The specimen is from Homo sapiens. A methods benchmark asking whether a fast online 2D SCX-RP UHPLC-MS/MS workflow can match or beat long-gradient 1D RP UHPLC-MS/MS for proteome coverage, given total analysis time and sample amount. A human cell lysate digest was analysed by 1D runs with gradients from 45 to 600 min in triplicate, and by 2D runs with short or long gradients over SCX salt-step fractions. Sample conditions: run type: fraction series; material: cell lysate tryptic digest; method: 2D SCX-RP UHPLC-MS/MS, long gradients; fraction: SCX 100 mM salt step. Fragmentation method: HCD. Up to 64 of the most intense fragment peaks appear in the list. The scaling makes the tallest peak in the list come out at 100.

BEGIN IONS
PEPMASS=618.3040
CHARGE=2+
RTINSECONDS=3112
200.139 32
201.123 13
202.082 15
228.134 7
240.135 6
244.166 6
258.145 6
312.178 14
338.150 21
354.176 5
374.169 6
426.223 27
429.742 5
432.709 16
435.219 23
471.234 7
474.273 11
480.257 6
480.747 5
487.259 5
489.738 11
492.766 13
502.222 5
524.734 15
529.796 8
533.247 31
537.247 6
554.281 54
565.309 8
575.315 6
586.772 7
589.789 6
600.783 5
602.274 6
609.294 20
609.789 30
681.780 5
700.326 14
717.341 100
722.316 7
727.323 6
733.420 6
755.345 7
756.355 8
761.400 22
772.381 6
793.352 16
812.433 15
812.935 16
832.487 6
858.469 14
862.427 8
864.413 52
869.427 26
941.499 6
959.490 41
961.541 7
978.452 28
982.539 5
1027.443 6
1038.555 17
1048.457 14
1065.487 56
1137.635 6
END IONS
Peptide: GLSNFYQNHR, 99%
Modifications: none; Matched intensity: 54%; Cleavages seen: 8 of 9; Protein: Cell cycle control protein 50A (TMEM30A, Q9NV96); Protein's organism: Homo sapiens; Observed mass: 1234.593 Da; Order not shown by the fragments: H9-R10
Explained peaks:
201.123: internal-LS
202.082: internal-SN
240.135: b3-H2O
258.145: b3
312.178: y2
354.176: b4-H2O
426.223: y3
432.709: y6++
524.734: y8-NH3++
533.247: y8++
537.247: y4-NH3
554.281: y4
589.789: y9++
609.294: p-H2O++
609.789: p-NH3++
717.341: y5
793.352: b7-NH3
864.413: y6
978.452: y7
1048.457: y8-NH3
1065.487: y8